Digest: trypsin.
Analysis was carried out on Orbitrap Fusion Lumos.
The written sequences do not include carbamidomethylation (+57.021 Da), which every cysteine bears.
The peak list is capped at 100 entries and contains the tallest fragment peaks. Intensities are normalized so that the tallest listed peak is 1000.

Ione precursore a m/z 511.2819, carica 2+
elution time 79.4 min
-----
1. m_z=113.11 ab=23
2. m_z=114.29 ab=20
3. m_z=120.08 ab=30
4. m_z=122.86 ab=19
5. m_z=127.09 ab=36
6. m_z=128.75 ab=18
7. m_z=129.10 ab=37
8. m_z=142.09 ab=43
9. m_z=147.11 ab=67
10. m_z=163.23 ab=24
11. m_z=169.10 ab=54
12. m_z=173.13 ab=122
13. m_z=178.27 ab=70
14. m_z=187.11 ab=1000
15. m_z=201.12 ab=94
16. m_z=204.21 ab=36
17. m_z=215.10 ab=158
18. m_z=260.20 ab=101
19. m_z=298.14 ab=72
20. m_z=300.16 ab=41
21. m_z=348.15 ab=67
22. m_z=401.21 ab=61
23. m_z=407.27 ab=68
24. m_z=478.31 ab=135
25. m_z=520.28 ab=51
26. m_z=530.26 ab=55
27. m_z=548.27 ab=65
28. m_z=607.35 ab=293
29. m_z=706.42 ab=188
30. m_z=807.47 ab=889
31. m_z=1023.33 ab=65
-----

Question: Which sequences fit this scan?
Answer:
  DVTVEAFLK, near certain

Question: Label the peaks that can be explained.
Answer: a2 187.11, y7 807.47, y5 607.35, y6 706.42, b2 215.10, y4 478.31, int. VT-CO 173.13, y2 260.20, int. VT 201.12, b3-H2O 298.14, y3 407.27, int. EAF 348.15, y1 147.11, int. TVEA 401.21, int. VEA 300.16, y1-H2O 129.10, imm F 120.08

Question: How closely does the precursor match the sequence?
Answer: Theoretical m/z 511.2819; mass error +0.1 ppm.

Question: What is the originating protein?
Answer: Elongation factor Ts (tsf, P64054), residues 251 to 259.

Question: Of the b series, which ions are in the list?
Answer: b2.

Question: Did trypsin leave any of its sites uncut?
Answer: Count: 0.